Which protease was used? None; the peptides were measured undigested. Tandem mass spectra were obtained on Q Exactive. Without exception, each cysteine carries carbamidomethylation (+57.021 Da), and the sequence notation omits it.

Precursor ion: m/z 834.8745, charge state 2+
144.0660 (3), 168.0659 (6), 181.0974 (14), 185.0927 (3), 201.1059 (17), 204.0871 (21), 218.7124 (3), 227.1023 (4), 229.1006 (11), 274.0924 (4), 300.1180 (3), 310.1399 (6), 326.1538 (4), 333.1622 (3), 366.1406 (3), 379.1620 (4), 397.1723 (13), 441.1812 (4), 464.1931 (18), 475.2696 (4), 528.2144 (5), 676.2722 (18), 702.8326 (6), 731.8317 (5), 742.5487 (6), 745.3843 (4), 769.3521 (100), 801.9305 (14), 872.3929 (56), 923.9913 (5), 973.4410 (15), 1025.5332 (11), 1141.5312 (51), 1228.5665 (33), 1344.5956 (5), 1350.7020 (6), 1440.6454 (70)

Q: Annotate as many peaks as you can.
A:
| m/z | ion |
|---|---|
| 464.1931 | y3 +RCE |
| 676.2722 | y5 +PD |
| 872.3929 | y7 +PV |
| 973.4410 | y8 +T |
| 1141.5312 | y10 +PA |
| 1228.5665 | y11 +S |
| 1440.6454 | y13 +PD |
| 769.3521 | y14 2+ +P |
| 229.1006 | b2 +MP |
| 326.1538 | b3 +P |
| 441.1812 | b4 +D |
| 528.2144 | b5 +S |
| 201.1059 | a2 |
| 185.0927 | int SP |
| 300.1180 | int PDS |
| 310.1399 | int PPD |
| 397.1723 | int PPDS |

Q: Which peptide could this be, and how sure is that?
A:
  MPPDSPATPVPDRCE (99%)

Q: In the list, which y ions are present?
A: y3, y5, y7, y8, y10, y11, y13 and y14.